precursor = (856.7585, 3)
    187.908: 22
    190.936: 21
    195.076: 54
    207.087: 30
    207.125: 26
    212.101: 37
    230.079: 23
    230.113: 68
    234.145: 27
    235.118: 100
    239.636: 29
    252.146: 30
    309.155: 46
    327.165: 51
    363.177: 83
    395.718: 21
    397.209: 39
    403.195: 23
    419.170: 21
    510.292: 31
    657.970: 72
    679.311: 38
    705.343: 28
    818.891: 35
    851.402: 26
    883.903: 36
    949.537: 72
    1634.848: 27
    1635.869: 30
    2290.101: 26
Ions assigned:
- 234.145: y2
- 397.209: y3
- 510.292: y4
- 949.537: y8
- 230.113: b2
- 212.101: b2-H2O
- 230.079: internal-DGG
- 309.155: internal-PTQ-H2O
- 327.165: internal-PTQ
- 363.177: internal-PHQ
Possible sequences:
* TQDGGLPHQPAGTETEPTQLLYSK: 90%
Chemical formula: C111H174N30O40 | Mass error: +1.3 ppm | Source protein: Apolipoprotein N (Apon, A6KSB3) | Observed mass: 2567.254 Da

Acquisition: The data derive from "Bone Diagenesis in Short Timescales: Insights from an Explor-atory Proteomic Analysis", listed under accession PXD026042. Origin (species): Rattus rattus. For digestion, trypsin was used. Run on Q Exactive HF.